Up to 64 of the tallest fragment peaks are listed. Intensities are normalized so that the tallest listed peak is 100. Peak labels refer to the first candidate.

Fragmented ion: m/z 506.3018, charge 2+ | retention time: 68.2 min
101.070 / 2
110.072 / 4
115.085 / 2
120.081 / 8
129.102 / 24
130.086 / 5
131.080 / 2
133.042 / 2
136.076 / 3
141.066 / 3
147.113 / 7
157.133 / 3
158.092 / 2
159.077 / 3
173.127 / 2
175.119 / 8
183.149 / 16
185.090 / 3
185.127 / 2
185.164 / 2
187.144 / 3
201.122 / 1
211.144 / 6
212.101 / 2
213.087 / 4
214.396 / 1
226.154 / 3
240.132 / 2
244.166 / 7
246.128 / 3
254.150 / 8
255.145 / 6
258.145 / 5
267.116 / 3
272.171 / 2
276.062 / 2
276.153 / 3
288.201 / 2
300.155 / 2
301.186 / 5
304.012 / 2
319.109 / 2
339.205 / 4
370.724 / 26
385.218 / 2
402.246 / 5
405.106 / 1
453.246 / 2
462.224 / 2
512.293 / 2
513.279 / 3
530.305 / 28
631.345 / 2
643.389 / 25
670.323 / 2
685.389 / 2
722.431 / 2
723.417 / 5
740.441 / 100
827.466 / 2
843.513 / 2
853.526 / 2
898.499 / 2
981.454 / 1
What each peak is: 175.119 is y1, 288.201 is y2, 402.246 is y3, 530.305 is y4, 643.389 is y5, 740.441 is y6, 370.724 is y6²⁺, 853.526 is y7, 159.077 is b2, 158.092 is y1-NH3, 385.218 is y3-NH3, 512.293 is y4-H2O, 513.279 is y4-NH3, 723.417 is y6-NH3, 141.066 is b2-H2O, 254.150 is b3-H2O, 131.080 is a2, 244.166 is a3, 173.127 is int. SI-CO, 183.149 is int. IP-CO, 201.122 is int. SI, 211.144 is int. IP, 339.205 is int. PLQ, 453.246 is int. PLQN, 101.070 is Imm-Q
Proposed peptide: ASIPLQNLR
How sure: confident, 99%
Modifications: none | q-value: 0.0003 | Organism: Helicobacter cinaedi | Residues the ladder does not order: A1-S2

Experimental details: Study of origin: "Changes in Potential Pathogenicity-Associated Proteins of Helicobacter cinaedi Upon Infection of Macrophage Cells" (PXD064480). Biological source: Helicobacter cinaedi CCUG 18818 = ATCC BAA-847. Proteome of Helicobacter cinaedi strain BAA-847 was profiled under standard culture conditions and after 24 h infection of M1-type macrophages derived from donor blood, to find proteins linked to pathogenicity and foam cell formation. The sample: strain: ATCC BAA-847. Proteins were subjected to digestion with trypsin. Instrument used: Q Exactive HF.